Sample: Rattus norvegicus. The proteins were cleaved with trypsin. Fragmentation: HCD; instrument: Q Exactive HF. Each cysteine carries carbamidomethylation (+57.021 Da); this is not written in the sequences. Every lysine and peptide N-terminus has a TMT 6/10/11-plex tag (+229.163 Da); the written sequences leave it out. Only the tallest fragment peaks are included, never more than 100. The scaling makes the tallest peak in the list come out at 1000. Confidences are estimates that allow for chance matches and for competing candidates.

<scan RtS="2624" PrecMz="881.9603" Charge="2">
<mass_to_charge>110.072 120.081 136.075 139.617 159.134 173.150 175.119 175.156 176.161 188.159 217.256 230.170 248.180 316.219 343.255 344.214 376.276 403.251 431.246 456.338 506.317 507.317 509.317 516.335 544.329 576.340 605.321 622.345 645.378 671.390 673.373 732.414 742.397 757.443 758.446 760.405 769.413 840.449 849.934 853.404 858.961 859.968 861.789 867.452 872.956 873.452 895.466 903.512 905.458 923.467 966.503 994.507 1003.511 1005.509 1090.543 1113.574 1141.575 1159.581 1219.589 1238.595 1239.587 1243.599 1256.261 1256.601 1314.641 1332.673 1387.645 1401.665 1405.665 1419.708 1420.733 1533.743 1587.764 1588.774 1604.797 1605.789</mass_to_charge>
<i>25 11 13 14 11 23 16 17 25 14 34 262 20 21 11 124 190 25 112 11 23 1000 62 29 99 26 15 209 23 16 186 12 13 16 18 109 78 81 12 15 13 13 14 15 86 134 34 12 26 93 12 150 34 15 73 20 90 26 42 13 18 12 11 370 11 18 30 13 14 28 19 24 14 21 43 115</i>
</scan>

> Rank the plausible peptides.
{"NSLESYAFN(+0.98)MK": "near certain"}

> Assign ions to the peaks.
y2+ = 507.317, b9+ = 1256.601, whole tag = 230.170, y3+ = 622.345, y1+ = 376.276, b4+ = 673.373, b7+ = 994.507, precursor-NH3++ = 873.452, b1+ = 344.214, b2+ = 431.246, b5+ = 760.405, b3+ = 544.329, b6+ = 923.467, b8+ = 1141.575, precursor-H2O++ = 872.956, y5+ = 840.449, y4+ = 769.413, y7+ = 1090.543, y8+ = 1219.589, y6+ = 1003.511, b10+ = 1387.645, a3+ = 516.335, y10+ = 1419.708, b6-H2O+ = 905.458, a2+ = 403.251, a4+ = 645.378, a1+ = 316.219, a8+ = 1113.574, y9+ = 1332.673, y3-NH3+ = 605.321, b9-H2O+ = 1238.595, imm. Y = 136.075, b5-H2O+ = 742.397, a5+ = 732.414, imm. F = 120.081

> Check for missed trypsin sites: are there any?
The peptide contains none.

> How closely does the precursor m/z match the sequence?
Referenced to the computed m/z of 881.9579, the error is +2.7 ppm.